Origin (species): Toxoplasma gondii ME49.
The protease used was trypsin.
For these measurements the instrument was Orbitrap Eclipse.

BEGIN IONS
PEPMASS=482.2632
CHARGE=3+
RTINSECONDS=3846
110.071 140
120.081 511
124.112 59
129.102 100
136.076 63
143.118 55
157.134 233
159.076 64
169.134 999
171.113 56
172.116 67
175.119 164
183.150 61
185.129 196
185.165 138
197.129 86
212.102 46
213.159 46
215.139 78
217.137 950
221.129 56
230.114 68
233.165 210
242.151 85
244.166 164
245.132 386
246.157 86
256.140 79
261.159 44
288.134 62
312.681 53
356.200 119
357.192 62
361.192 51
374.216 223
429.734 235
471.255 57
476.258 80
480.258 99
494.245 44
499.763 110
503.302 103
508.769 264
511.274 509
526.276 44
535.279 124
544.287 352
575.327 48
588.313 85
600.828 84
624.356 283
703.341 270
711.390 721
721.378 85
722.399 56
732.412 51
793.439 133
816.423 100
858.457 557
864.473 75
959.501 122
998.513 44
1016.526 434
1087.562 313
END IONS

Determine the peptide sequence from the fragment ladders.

The neutral mass of the precursor (m/z 482.2632, 3+) is 1443.768 Da.

Start at 19.018 (water plus a proton) and follow the y series from the C-terminus:
y1 175.119: +156.101 = R
y2 246.157: +71.038 = A
y3 374.216: +128.059 = Q
y4 511.274: +137.058 = H
y5 624.356: +113.082 = L/I
y6 711.390: +87.034 = S
y7 858.457: +147.067 = F
y8 959.501: +101.044 = T
y9 1016.526: +57.025 = G
y10 1087.562: +71.036 = A
Going from the last y ion to the whole peptide (MH+): 357.21 = an unassigned stretch

Together the steps give (357.21 Da)AGTFSLHQAR, with each open stretch written as its mass. Read L as L or I.

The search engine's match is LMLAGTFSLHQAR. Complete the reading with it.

LML weighs 357.209, for the gap of 357.21.
Calculated mass 1443.766 Da; observed 1443.768 Da.

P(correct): 0.99
Peaks accounted for:
y1: 175.119
y2: 246.157
y3: 374.216
y4: 511.274
y4++: 256.140
y5: 624.356
y5++: 312.681
y6: 711.390
y6++: 356.200
y7: 858.457
y7++: 429.734
y8: 959.501
y8++: 480.258
y9: 1016.526
y9++: 508.769
y10: 1087.562
y10++: 544.287
y11++: 600.828
b2: 245.132
y3-NH3: 357.192
y4-NH3: 494.245
y8-H2O++: 471.255
y9-H2O: 998.513
y9-H2O++: 499.763
y10-H2O++: 535.279
a2: 217.137
precursor-H2O+++: 476.258
int(LA-CO): 157.134
int(GT): 159.076
int(LA): 185.129
int(AGT-H2O): 212.102
int(AGT): 230.114
int(LAG): 242.151
imm(H): 110.071
imm(F): 120.081